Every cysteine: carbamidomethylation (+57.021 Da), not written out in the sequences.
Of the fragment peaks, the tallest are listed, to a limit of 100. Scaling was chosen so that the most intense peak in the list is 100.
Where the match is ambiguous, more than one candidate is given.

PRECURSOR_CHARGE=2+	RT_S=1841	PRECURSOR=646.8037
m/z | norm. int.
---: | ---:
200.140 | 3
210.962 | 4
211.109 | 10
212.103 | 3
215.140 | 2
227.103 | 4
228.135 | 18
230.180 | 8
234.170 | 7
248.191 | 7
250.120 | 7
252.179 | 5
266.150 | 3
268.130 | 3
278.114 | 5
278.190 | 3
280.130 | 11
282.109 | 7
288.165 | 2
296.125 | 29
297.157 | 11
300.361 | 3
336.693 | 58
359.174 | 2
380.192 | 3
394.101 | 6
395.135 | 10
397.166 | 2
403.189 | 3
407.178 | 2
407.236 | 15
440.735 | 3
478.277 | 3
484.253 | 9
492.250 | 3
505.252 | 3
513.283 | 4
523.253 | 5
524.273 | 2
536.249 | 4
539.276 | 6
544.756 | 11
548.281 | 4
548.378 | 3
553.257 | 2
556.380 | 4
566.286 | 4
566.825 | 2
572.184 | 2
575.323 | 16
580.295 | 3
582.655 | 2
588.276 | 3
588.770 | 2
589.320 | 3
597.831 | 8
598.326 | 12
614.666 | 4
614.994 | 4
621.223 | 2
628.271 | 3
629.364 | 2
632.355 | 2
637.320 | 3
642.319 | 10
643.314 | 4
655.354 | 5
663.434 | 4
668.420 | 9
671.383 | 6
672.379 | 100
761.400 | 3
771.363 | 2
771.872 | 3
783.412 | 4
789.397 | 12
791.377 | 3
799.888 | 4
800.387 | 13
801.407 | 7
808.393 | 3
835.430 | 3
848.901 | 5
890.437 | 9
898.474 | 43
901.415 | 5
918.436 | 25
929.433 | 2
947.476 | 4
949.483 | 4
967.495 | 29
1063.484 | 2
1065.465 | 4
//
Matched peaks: 407.236 is y_3, 478.277 is y_4, 575.323 is y_5, 288.165 is y_5++, 672.379 is y_6, 336.693 is y_6++, 801.407 is y_7, 898.474 is y_8, 1065.465 is y_9, 228.135 is b_2, 395.135 is b_3, 621.223 is b_5, 655.354 is y_6-NH3, 783.412 is y_7-H2O, 440.735 is y_8-H2O++, 967.495 is y_9-H3PO4, 484.253 is y_9-H3PO4++, 548.281 is y_10-H3PO4++, 211.109 is b_2-NH3, 297.157 is b_3-H3PO4, 523.253 is b_5-H3PO4, 200.140 is a_2, 227.103 is internal PE, 266.150 is internal PPA, 394.101 is internal S[+79.9663]PE
Candidate: VQS[+79.9663]PEPPAPER[+6.0201] (prob. 0.99)
Modified residues: phosphorylation on S3 and a heavy SILAC label on R11 | Share of listed intensity explained: 51% | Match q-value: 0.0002

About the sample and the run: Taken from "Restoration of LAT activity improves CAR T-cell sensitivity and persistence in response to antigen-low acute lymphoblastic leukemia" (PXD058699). Derived from Homo sapiens. Sample details: strain: Jurkat (CD22BBz CAR clone) co-incubated with NALM6; material: cells; time: 15 min co-incubation; extract: phosphopeptides (TiO2 and Fe-NTA enrichment); fraction: high pH fraction 6. Proteins were proteolysed with trypsin. How were the spectra acquired? On Q Exactive HF-X, using HCD.